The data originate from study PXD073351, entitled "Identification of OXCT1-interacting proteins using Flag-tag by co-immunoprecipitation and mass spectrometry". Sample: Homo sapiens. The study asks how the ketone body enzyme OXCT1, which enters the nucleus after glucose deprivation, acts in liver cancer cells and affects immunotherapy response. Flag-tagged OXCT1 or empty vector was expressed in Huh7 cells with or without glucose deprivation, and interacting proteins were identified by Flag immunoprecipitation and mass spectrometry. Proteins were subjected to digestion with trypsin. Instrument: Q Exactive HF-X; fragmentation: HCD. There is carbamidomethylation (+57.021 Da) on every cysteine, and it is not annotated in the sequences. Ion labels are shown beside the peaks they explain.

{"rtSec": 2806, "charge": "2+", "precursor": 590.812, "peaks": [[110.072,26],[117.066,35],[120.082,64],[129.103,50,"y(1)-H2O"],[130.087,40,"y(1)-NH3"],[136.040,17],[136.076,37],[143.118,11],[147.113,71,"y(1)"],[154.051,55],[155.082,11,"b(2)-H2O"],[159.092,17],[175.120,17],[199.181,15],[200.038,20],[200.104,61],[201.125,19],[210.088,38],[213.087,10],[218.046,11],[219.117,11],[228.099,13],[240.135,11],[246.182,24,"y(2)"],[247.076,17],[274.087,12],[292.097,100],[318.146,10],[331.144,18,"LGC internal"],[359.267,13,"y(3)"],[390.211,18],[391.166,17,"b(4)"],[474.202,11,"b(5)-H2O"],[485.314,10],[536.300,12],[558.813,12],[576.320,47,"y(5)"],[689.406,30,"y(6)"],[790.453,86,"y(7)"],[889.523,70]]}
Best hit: TASMTLGCLVK, high, 99%
Calculated monoisotopic mass: 1179.5992 Da; Explained intensity: 36%; Neutral mass: 1179.609 Da; Peptide ends: one end was not made by the enzyme